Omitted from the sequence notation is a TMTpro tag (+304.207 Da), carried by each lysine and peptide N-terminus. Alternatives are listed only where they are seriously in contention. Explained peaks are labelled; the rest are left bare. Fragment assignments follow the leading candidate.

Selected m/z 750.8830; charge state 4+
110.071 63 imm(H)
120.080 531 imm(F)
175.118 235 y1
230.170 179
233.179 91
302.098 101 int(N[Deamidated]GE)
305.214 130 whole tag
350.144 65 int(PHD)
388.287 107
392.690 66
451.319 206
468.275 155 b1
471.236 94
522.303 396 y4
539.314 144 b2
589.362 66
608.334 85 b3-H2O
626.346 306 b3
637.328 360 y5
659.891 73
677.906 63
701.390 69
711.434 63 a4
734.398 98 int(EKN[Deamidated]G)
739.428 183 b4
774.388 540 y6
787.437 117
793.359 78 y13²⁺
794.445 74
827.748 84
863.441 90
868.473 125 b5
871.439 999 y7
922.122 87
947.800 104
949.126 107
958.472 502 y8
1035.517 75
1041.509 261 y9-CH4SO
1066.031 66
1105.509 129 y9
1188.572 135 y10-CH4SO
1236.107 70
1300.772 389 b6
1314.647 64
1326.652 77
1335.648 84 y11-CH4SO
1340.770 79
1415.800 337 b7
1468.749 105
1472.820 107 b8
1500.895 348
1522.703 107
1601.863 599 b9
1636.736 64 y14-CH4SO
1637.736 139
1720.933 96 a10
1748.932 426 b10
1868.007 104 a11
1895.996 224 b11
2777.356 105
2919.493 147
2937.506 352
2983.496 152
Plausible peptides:
* YASIEKN[Deamidated]GEFFM[Oxidation]SPHDFVTR, almost certain, 99%
Mods: deamidation on N7 and oxidation on M12
Elemental formula: C124[13C]14H204N28[15N]4O40S
Theoretical neutral mass: 2999.4984 Da
Precursor mass error: +1.5 ppm
Explained intensity: 69%
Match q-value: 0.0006
Organism: Mus musculus
Neutral mass: 2999.503 Da
Residues whose order the peaks leave open: F17-T19

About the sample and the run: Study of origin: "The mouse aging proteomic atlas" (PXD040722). Organism of origin: Mus musculus. Sample conditions: strain: C57BL/6J; genotype: wild type; mixed in run: ages 6, 15, 24 and 30 months. Protease used: trypsin. Data acquired on Orbitrap Fusion Lumos.